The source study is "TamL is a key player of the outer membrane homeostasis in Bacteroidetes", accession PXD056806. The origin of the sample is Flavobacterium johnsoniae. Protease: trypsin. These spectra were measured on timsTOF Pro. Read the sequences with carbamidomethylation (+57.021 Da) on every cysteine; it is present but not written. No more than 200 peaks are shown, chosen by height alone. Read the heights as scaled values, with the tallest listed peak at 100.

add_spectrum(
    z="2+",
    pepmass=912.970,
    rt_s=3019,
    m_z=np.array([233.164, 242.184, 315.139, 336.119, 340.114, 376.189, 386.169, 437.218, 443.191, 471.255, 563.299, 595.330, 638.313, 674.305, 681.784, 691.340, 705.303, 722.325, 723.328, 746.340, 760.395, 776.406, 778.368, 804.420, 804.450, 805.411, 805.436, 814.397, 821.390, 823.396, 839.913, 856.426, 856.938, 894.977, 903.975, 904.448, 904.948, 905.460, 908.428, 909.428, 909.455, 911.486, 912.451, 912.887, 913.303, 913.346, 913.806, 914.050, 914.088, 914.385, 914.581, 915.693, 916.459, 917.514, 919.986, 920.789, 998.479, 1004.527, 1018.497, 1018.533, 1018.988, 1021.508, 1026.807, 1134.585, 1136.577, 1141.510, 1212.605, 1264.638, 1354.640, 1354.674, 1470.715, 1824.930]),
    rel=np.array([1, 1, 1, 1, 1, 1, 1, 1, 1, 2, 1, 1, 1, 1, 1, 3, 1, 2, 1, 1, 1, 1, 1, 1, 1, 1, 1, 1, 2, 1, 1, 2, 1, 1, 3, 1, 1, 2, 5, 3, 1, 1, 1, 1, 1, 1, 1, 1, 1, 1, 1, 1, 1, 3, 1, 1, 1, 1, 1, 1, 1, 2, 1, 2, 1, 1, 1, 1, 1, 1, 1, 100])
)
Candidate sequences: {"LKNDGYLLSVCSNSVR": "90%"}
Molecular formula: C77H129N23O26S | Monoisotopic mass: 1823.9200 Da | Intensity explained: 80% | Protein match: HAD-superfamily hydrolase, subfamily IA, variant 3 (Fjoh_0350, A5FN28) | Location: 100-115 | Species: Flavobacterium johnsoniae | Measured neutral mass: 1823.925 Da | Residues whose order the peaks leave open: N3-D4, G5-Y6, C11-R16
Labelled peaks: b2 at 242.184; int DGY at 336.119; b4 at 471.255; b6-NH3 at 674.305; b6 at 691.340; y6-NH3 at 705.303; y6 at 722.325; y6 isotope at 723.328; b7 at 804.420; y7 at 821.390; y15^2 at 856.426; precursor-H2O^2 at 903.975; precursor-NH3^2 at 904.448; precursor-NH3^2 isotope at 904.948; y8 at 908.428; y8 isotope at 909.428; b8 at 917.514; b9 at 1004.527; y9 at 1021.508; y10 at 1134.585; y12 at 1354.674; precursor at 1824.930